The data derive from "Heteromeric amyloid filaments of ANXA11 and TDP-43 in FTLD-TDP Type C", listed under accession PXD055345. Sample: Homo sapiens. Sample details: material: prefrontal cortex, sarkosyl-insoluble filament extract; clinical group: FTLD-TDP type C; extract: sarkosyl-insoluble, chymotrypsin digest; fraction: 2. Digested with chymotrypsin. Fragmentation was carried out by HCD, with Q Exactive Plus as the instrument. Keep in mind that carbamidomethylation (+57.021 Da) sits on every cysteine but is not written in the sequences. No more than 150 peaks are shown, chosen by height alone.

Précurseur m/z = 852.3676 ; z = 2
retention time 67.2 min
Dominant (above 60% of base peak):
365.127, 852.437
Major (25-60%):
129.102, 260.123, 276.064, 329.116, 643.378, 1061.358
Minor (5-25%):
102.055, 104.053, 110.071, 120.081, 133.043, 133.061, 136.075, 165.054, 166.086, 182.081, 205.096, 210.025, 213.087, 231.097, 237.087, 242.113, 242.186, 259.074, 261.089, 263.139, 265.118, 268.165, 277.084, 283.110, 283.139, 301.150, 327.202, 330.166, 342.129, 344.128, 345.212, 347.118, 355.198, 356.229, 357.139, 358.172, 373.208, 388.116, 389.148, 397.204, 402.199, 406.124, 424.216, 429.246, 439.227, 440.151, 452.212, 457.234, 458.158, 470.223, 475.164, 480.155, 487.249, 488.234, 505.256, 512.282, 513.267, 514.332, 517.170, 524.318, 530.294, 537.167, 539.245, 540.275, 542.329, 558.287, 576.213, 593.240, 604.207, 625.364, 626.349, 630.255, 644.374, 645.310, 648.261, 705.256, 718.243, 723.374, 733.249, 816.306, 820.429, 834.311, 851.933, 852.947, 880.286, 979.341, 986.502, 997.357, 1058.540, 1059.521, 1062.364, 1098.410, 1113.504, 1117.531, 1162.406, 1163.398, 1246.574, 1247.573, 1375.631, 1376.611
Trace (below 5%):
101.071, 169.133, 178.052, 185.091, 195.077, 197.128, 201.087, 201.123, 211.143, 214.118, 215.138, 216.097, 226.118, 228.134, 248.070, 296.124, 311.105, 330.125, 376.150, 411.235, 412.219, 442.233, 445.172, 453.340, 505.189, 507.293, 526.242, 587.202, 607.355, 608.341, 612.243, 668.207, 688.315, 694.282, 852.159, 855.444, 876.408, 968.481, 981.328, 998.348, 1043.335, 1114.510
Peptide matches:
#1 IKNSVTPDMMEEM[+15.9949]Y (prob. 99%)
Chemical formula: C71H114N16O26S3; Monoisotopic mass: 1702.7252 Da; Intensity explained: 33%; Cleavages seen: 9 of 13; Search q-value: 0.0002; Precursor neutral mass: 1702.721 Da; Residues whose order the peaks leave open: I1-K2, S4-V5, P7-M9
Peak labels: 102.055 E immonium | 104.053 M immonium | 136.075 Y immonium | 182.081 y1 | 242.186 b2 | 265.118 y2-CH4SO | 283.139 int NSV-H2O | 301.150 int NSV | 311.105 y2-H2O | 329.116 y2 | 344.128 int PDM | 356.229 b3 | 388.116 int EEM[+15.9949]-H2O | 402.199 int NSVT | 406.124 int EEM[+15.9949] | 429.246 int KNSV | 440.151 y3-H2O | 445.172 int TPDM | 458.158 y3 | 475.164 int PDMM | 514.332 a5 | 524.318 b5-H2O | 537.167 int MEEM[+15.9949] | 542.329 b5 | 587.202 y4 | 604.207 int PDMME | 625.364 b6-H2O | 626.349 b6-NH3 | 643.378 b6 | 688.315 b12++ | 718.243 y5 | 733.249 int PDMMEE | 968.481 b9-H2O | 986.502 b9 | 997.357 y8-CH4SO | 1061.358 y8 | 1062.364 y8 isotope | 1098.410 y9-CH4SO | 1117.531 b10 | 1162.406 y9 | 1246.574 b11 | 1247.573 b11 isotope | 1375.631 b12